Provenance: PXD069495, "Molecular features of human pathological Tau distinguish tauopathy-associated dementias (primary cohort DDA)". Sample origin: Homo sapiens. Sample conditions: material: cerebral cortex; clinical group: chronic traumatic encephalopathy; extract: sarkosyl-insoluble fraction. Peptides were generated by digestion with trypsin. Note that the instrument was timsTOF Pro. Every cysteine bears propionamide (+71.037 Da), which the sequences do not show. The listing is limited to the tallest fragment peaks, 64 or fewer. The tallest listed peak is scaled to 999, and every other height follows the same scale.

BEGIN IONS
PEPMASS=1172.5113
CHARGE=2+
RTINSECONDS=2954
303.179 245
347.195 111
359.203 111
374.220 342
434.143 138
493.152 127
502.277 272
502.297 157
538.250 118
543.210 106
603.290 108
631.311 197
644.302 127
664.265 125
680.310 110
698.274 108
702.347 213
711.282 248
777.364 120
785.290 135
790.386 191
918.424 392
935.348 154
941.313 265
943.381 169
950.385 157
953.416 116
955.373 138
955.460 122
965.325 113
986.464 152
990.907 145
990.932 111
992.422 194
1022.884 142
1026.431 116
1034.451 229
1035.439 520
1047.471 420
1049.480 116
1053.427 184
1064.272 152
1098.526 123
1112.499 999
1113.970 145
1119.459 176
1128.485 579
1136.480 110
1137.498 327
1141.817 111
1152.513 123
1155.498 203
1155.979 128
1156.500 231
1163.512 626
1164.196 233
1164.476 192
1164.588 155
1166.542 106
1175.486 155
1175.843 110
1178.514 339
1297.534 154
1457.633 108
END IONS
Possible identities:
#1 LYSCGDQNTLMEESAEQAQR: 0.99
Mods: only the fixed ones; Monoisotopic mass: 2343.0107 Da; Intensity explained: 34%; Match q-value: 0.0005; Source protein: Dynamin-1 (DNM1, Q05193); Protein positions: 705-724; Protein's organism: Homo sapiens; Termini: one end was not made by the enzyme; Order taken from the database: L1-Y2, C4-T9, E13-S14, Q19-R20
Marked peaks: y2 = 303.179 | y3 = 374.220 | y4 = 502.277 | y5 = 631.311 | y6 = 702.347 | y8 = 918.424 | b8-NH3 = 935.348 | y17^2 = 990.932 | y18^2 = 1034.451 | b9-H2O = 1035.439 | y9 = 1047.471 | b9 = 1053.427 | prec-H2O^2 = 1163.512 | y10 = 1178.514 | b11 = 1297.534